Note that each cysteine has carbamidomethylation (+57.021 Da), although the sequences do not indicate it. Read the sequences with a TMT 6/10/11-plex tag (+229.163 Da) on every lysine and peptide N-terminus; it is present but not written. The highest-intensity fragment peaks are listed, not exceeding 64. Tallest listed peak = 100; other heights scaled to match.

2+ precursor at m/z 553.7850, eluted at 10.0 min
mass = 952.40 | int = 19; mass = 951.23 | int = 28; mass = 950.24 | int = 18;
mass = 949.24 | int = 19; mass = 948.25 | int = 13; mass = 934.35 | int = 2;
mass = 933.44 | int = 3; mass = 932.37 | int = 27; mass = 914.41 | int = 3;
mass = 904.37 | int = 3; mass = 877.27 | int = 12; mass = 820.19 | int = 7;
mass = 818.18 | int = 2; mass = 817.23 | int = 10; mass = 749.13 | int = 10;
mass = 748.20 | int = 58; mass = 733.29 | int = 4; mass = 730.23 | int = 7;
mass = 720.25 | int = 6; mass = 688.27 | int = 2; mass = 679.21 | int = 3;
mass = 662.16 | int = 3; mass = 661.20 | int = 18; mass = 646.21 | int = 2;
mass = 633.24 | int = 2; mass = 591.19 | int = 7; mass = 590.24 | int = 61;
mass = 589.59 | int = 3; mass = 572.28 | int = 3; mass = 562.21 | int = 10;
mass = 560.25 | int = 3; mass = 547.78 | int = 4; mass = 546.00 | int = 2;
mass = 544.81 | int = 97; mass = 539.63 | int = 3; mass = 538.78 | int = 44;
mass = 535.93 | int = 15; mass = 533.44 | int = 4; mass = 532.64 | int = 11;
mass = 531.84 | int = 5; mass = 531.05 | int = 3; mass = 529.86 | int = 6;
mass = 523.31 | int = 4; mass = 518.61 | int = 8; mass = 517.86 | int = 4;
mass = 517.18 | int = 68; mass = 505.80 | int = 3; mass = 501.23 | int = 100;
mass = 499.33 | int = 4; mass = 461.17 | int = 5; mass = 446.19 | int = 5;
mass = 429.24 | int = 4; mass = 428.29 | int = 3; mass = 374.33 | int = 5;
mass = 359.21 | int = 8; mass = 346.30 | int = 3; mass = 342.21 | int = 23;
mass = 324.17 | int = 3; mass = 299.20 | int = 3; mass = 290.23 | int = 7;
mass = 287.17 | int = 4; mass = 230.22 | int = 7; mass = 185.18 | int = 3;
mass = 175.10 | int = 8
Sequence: GSSEASPSR 0.99
Error: -1.1 ppm
Share of listed intensity explained: 54%
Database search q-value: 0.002
From protein: Voltage-dependent calcium channel gamma-8 subunit (Cacng8, Q8VHW2)
Precursor neutral mass: 1105.555 Da
Stretches of unproven order: P7-S8
Identified fragments: 175.10 y1, 359.21 y3, 446.19 y4, 517.18 y5, 646.21 y6, 733.29 y7, 820.19 y8, 287.17 b1, 374.33 b2, 461.17 b3, 590.24 b4, 661.20 b5, 748.20 b6, 932.37 b8, 342.21 y3-NH3, 428.29 y4-H2O, 499.33 y5-H2O, 572.28 b4-H2O, 730.23 b6-H2O, 914.41 b8-H2O, 346.30 a2, 562.21 a4, 544.81 parent-H2O(2+), 591.19 b4 M+1, 662.16 b5 M+1, 749.13 b6 M+1, 933.44 b8 M+1

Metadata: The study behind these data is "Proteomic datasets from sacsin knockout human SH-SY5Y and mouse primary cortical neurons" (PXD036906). The sample derives from Mus musculus. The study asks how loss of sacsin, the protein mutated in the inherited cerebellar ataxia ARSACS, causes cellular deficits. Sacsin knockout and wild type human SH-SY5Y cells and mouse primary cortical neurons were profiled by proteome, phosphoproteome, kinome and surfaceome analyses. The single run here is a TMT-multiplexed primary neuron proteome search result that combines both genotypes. Proteolytic enzyme: trypsin. Fragmented by CID. Low-resolution MS/MS; allow 0.5 m/z on fragment masses.